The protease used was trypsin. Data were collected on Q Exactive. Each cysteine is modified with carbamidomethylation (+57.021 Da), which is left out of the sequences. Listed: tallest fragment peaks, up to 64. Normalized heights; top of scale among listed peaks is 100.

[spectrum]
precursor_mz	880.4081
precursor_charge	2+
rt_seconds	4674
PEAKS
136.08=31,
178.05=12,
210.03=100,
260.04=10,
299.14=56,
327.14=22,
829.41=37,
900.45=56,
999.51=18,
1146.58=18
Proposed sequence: YYEGTFVAGAAGAHMSK 90%
Modifications: none; Molecular formula: C79H114N20O24S; Precursor error: -1.1 ppm; Share of listed intensity explained: 66%
Explained peaks:
| m/z | ion |
|---|---|
| 136.08 | imm Y |
| 299.14 | a2 |
| 327.14 | b2 |
| 829.41 | y9 |
| 900.45 | y10 |
| 999.51 | y11 |
| 1146.58 | y12 |